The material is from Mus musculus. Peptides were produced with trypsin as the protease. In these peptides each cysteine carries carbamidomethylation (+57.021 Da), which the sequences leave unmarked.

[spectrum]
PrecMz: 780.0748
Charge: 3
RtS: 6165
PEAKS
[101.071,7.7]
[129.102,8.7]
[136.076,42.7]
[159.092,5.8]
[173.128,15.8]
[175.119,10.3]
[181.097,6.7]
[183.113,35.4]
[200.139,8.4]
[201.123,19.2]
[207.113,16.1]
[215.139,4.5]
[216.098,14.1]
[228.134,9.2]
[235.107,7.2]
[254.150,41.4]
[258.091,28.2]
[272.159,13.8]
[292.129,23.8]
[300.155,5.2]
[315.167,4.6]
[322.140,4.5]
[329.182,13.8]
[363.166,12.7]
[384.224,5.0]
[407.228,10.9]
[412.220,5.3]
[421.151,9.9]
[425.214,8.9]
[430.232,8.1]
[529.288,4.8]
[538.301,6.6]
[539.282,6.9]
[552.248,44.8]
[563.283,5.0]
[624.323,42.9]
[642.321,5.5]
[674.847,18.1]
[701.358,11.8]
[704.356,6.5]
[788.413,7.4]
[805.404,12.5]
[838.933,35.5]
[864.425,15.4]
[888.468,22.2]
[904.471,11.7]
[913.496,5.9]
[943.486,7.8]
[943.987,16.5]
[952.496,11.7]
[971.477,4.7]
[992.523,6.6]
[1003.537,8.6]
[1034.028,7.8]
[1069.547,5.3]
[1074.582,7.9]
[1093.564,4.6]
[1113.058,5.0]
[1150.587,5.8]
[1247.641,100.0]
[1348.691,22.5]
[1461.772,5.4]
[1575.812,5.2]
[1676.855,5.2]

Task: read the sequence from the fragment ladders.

The 3+ precursor ion, m/z 780.0748, has neutral mass 2337.203 Da.

y series | from C-terminus | start H2O + H+ (19.018):
y1 175.119: +156.101 = R
y3 425.214: +250.095 = a gap consistent with S + Y
y4 538.301: +113.087 = L/I
y5 701.358: +163.057 = Y
y6 864.425: +163.067 = Y
y7 992.523: +128.098 = K
y8 1093.564: +101.041 = T
y9 1150.587: +57.023 = G
y10 1247.641: +97.054 = P
y11 1348.691: +101.050 = T
y12 1461.772: +113.081 = L/I
y13 1575.812: +114.040 = N
y14 1676.855: +101.043 = T
The whole peptide (MH+) lies 661.35 above the last y ion, matching a gap (residues unknown)

b ladder, starting at 1.007 for a proton, read from the N-terminus:
b2 201.123: +200.116 = a gap consistent with L/I + S, or T + V
b3 272.159: +71.036 = A
b5 563.283: +291.124 = a gap consistent with Q + Y

Given the precursor mass, the b ion at 563.283 and the y ion at 1676.855 break bonds that are 99.08 apart: V

These singly charged ions give only part of the sequence: <gap 200.116>A<gap 291.124>VTNLTPGTKYYL<gap 250.095>R. L = Leu or Ile.

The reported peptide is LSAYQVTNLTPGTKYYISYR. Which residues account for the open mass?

200.116 = LS (calculated 200.116)
291.124 = YQ (calculated 291.122)
250.095 = SY (calculated 250.095)
The peptide's calculated mass is 2337.200 Da.

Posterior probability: 99%
Explained peaks: immonium Q at 101.07, immonium Y at 136.08, a2 at 173.13, y1 at 175.12, b2-H2O at 183.11, int(QV-CO) at 200.14, b2 at 201.12, int(AY-CO) at 207.11, int(LT) at 215.14, int(TN) at 216.10, int(QV) at 228.13, int(AY) at 235.11, b3-H2O at 254.15, b3 at 272.16, int(YQ) at 292.13, int(VTN) at 315.17, int(SAY) at 322.14, int(QVT) at 329.18, int(AYQ) at 363.17, int(PGTK) at 384.22, y3 at 425.21, int(TNLT) at 430.23, y4 at 538.30, b5 at 563.28, y10++ at 624.32, y11++ at 674.85, y5 at 701.36, y13++ at 788.41, y14++ at 838.93, y6 at 864.43, y15++ at 888.47, y16-H2O++ at 943.49, y16-NH3++ at 943.99, y16++ at 952.50, y7 at 992.52, y17++ at 1034.03, y18++ at 1069.55, y8 at 1093.56, y19++ at 1113.06, y9 at 1150.59, y10 at 1247.64, y11 at 1348.69, y12 at 1461.77, y13 at 1575.81, y14 at 1676.86